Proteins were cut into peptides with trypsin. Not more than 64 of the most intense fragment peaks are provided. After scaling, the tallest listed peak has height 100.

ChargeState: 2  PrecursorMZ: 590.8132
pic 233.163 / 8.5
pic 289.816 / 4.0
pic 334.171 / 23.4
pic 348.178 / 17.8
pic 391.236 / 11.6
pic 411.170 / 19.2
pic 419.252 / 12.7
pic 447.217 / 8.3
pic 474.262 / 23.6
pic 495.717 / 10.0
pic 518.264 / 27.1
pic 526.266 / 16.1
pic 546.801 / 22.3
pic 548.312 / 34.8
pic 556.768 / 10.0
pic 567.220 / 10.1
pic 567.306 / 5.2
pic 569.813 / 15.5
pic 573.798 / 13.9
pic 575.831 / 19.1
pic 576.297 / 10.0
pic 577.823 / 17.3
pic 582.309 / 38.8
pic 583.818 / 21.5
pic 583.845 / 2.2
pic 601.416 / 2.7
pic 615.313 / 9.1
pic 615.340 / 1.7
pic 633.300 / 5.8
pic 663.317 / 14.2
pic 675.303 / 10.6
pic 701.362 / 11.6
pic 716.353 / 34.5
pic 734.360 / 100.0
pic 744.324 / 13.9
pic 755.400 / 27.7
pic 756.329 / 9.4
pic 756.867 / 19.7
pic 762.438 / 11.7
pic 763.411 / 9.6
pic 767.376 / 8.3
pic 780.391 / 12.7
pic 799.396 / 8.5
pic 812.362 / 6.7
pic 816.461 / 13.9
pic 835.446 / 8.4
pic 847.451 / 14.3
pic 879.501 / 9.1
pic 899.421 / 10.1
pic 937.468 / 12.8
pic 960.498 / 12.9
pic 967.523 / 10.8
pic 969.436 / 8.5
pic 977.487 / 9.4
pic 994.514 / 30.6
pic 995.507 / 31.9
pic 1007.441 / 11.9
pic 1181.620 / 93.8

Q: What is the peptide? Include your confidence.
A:
- SVFLTGIDSNK: 99%

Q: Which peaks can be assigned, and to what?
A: 576.297 -> y5; 734.360 -> y7; 847.451 -> y8; 994.514 -> y9; 334.171 -> b3; 548.312 -> b5; 615.313 -> y6-H2O; 716.353 -> y7-H2O; 977.487 -> y9-NH3; 582.309 -> prec-NH3²⁺